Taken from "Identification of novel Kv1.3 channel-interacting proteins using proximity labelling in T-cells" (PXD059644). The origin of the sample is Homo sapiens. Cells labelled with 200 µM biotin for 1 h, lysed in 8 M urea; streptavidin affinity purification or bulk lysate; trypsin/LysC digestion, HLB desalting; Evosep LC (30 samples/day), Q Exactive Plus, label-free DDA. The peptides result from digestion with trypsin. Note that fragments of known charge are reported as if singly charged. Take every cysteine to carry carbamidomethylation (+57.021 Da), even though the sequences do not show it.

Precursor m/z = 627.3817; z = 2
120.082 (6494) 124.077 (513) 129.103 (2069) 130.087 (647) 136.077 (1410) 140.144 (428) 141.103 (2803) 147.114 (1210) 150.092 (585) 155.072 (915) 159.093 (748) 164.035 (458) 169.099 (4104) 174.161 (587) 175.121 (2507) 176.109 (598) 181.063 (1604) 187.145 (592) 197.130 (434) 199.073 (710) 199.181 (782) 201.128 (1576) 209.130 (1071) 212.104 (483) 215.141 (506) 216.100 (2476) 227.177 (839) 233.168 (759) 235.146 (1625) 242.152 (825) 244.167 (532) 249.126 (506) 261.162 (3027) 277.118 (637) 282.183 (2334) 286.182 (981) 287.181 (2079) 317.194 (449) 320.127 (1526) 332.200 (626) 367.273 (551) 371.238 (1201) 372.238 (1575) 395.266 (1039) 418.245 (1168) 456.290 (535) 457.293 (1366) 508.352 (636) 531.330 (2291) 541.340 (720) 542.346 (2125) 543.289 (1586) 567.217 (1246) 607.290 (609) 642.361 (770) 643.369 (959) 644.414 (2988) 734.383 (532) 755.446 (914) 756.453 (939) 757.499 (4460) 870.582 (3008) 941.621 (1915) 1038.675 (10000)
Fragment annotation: 175.121 (y(1)), 317.194 (y(3)), 418.245 (y(4)), 531.330 (y(5)), 644.414 (y(6)), 757.499 (y(7)), 870.582 (y(8)), 941.621 (y(9)), 1038.675 (y(10)), 216.100 (b(2)), 199.073 (b(2)-NH3), 282.183 (int PAI), 395.266 (int PAIL), 508.352 (int PAILL)
Candidates, best first:
1) SQPAILLLTAAR [99%]
PTMs: none
Elemental formula: C56H100N16O16
Error: -1.2 ppm
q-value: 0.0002
Source protein: Torsin-1A-interacting protein 1 (TOR1AIP1, Q5JTV8)
Residues: 405-416
Observed mass: 1252.749 Da
Stretches of unproven order: S1-Q2